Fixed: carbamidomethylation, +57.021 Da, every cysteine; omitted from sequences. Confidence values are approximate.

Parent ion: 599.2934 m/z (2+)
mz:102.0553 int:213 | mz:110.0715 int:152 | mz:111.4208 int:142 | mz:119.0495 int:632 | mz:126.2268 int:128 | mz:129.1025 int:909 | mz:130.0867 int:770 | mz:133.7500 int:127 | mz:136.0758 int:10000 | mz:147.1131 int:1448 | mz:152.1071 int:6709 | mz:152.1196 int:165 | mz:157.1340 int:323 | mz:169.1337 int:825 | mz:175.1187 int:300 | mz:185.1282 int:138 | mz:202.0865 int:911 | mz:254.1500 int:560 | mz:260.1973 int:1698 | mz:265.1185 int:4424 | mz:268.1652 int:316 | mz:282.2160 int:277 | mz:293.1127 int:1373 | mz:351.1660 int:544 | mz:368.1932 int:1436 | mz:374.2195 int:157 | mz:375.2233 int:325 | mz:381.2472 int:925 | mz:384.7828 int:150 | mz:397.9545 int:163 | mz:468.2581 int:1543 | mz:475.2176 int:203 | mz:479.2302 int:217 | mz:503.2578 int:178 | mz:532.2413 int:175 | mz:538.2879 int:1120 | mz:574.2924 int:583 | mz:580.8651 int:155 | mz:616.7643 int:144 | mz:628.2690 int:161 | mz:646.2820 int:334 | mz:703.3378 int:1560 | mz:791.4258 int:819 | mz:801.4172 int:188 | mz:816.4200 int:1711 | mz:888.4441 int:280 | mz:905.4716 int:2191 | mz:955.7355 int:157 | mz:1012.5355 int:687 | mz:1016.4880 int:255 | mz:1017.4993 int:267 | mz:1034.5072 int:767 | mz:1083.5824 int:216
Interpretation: YENGK(+68.03)YDIK
Conf.: 99%
Modifications: crotonylation on K5
Error: +0.7 ppm
Backbone bonds with an ion: 7 of 8
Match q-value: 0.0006
Protein's organism: Escherichia coli
Order not shown by the fragments: G4-K5
Ion assignments: 147.1131 is y1+, 260.1973 is y2+, 375.2233 is y3+, 538.2879 is y4+, 791.4258 is y6+, 905.4716 is y7+, 1034.5072 is y8+, 293.1127 is b2+, 129.1025 is y1-H2O+, 130.0867 is y1-NH3+, 888.4441 is y7-NH3+, 1016.4880 is y8-H2O+, 1017.4993 is y8-NH3+, 265.1185 is a2+, 254.1500 is internal GK(+68.03), 368.1932 is internal NGK(+68.03), 475.2176 is internal K(+68.03)YD, 532.2413 is internal GK(+68.03)YD, 102.0553 is E immonium, 136.0758 is Y immonium

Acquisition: The sample comes from Escherichia coli. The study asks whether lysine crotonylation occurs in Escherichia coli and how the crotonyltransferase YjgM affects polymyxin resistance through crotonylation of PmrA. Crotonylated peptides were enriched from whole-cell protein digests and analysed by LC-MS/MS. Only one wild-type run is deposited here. Conditions of this sample: material: whole-cell protein; genotype: wild type; extract: crotonyl-lysine peptide enrichment. The peptides come from proteins digested with trypsin. Acquired on Q Exactive with HCD.